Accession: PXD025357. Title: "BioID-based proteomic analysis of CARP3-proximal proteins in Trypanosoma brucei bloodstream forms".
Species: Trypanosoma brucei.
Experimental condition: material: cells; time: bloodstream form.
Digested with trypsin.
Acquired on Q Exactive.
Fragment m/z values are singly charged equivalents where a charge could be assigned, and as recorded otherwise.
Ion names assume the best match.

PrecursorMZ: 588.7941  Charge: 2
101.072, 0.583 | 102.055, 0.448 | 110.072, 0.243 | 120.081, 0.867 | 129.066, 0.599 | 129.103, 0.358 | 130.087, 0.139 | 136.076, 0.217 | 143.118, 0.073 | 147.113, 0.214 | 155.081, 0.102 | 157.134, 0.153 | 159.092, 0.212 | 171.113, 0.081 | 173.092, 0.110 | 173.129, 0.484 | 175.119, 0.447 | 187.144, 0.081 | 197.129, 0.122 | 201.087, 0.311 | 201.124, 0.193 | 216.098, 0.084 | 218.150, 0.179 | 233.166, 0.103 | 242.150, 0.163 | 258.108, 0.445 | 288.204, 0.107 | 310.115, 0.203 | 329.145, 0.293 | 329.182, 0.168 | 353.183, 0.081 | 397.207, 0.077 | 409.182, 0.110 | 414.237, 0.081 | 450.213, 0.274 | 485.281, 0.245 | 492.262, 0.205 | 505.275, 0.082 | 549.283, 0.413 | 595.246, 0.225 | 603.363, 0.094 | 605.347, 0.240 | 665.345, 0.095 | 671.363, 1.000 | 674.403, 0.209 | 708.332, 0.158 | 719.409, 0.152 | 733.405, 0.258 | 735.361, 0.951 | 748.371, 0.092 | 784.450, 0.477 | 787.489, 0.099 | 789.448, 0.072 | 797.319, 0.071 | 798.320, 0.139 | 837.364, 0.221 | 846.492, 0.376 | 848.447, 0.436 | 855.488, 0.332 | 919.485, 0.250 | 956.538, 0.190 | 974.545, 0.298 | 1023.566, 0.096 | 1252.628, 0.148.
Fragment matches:
175.119 → y1 +R
288.204 → y2 +L
549.283 → y4 +NM[+15.9949]
735.361 → y5 +W
848.447 → y6 +L
919.485 → y7 +A
129.066 → b2 +GA
258.108 → b3 +E
329.145 → b4 +A
485.281 → y4-CH4SO
671.363 → y5-CH4SO
784.450 → y6-CH4SO
855.488 → y7-CH4SO
101.072 → a2
102.055 → immonium E
159.092 → immonium W
Candidate sequences:
#1 GAEALWNM[+15.9949]LR [high]
Modified residues: oxidation on M8
Elemental formula: C51H81N15O15S
Calculated mass: 1175.5757 Da
Precursor error: -1.8 ppm
Cleavages seen: 7 of 9
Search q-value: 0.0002